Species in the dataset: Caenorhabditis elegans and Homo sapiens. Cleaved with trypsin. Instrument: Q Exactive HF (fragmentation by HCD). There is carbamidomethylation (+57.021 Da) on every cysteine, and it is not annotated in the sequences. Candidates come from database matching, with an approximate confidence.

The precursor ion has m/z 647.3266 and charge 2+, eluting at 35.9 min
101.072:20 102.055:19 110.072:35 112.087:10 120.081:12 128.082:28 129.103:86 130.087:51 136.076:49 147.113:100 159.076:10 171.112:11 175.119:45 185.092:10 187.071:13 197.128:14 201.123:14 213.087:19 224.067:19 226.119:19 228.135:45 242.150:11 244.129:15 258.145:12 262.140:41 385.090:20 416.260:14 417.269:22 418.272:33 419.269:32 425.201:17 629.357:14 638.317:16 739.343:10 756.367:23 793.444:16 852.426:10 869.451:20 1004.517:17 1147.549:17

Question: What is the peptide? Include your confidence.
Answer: QLNRDELYDK
Probability correct: 99%

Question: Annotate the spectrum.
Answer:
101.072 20 a1
102.055 19 imm E
110.072 35 unknown
112.087 10 imm R-NH3
120.081 12 unknown
128.082 28 unknown
129.103 86 y1-H2O
130.087 51 y1-NH3
136.076 49 imm Y
147.113 100 y1
159.076 10 unknown
171.112 11 unknown
175.119 45 unknown
185.092 10 unknown
187.071 13 unknown
197.128 14 unknown
201.123 14 unknown
213.087 19 unknown
224.067 19 unknown
226.119 19 unknown
228.135 45 internal-LN
242.150 11 b2
244.129 15 y2-H2O
258.145 12 unknown
262.140 41 y2
385.090 20 unknown
416.260 14 unknown
417.269 22 unknown
418.272 33 unknown
419.269 32 unknown
425.201 17 y3
629.357 14 unknown
638.317 16 prec-H2O++
739.343 10 b6-NH3
756.367 23 b6
793.444 16 unknown
852.426 10 b7-NH3
869.451 20 b7
1004.517 17 unknown
1147.549 17 b9

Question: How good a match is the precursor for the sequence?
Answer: By calculation the m/z is 647.3253, which means an error of +2.0 ppm.

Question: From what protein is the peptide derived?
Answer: Dynamin-like GTPase OPA1, mitochondrial (eat-3, Q18965, Caenorhabditis elegans), residues 586 to 595.

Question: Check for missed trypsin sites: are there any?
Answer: The peptide has 1, after R4.

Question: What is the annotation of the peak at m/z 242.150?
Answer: Peak m/z 242.150 -> b2: the first 2 residues (QL), charge 1+.